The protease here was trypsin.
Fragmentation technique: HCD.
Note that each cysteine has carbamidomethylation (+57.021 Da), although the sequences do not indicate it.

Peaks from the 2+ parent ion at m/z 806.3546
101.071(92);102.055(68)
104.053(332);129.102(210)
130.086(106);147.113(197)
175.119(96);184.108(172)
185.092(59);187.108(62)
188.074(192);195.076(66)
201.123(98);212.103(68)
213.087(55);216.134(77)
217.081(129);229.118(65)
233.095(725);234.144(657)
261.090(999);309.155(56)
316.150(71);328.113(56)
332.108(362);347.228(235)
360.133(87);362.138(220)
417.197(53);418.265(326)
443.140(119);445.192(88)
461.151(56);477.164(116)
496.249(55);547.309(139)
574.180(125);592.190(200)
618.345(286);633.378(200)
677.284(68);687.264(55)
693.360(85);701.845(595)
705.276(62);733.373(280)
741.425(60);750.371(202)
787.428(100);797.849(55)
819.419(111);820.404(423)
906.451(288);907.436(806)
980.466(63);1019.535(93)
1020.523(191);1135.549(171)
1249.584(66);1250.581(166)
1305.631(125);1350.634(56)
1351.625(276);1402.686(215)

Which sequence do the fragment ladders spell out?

For precursor m/z 806.3546 and charge 2+: neutral mass 1610.695 Da.

y ions read from the C-terminal end; the starting point is water plus a proton (19.018):
y1 147.113: +128.095 = K
y2 234.144: +87.031 = S
y3 347.228: +113.084 = L/I
y4 418.265: +71.037 = A
y5 547.309: +129.044 = E
y6 618.345: +71.036 = A
y7 733.373: +115.028 = perhaps D
y8 820.404: +87.031 = S
y9 907.436: +87.032 = S
y10 1020.523: +113.087 = L/I
y11 1135.549: +115.026 = D
y12 1250.581: +115.032 = D
y13 1351.625: +101.044 = T
From the last y ion to the intact peptide (MH+): 260.08 = maybe E + M; order not shown

With a proton (1.007) as the starting point, the b ladder from the N-terminus reads:
b2 261.090: +260.083 = maybe E + M; order not shown
b3 362.138: +101.048 = T
b4 477.164: +115.026 = D
b5 592.190: +115.026 = D
b6 705.276: +113.086 = L/I

Reading, N- to C-terminus: <gap 260.083>TDDLSS<gap 115.028>AEALSK (unresolved stretches are given as masses). I and L are not distinguished.

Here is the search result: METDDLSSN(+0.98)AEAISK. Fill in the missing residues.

Gap 260.083 -> ME (260.083)
Gap 115.028 -> N(+0.98) (115.027)
Calculated mass 1610.698 Da; observed 1610.695 Da.

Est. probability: 99%
Matched peaks: 147.113 y1; 234.144 y2; 347.228 y3; 418.265 y4; 547.309 y5; 618.345 y6; 733.373 y7; 820.404 y8; 907.436 y9; 1020.523 y10; 1135.549 y11; 1250.581 y12; 1351.625 y13; 261.090 b2; 362.138 b3; 477.164 b4; 592.190 b5; 705.276 b6; 129.102 y1-H2O; 130.086 y1-NH3; 216.134 y2-H2O; 574.180 b5-H2O; 687.264 b6-H2O; 233.095 a2; 677.284 a6; 797.849 prec-NH3 2+; 201.123 int(LS); 217.081 int(TD); 229.118 int(DL); 316.150 int(DLS); 332.108 int(TDD); 445.192 int(TDDL); 461.151 int(ETDD); 102.055 imm E; 104.053 imm M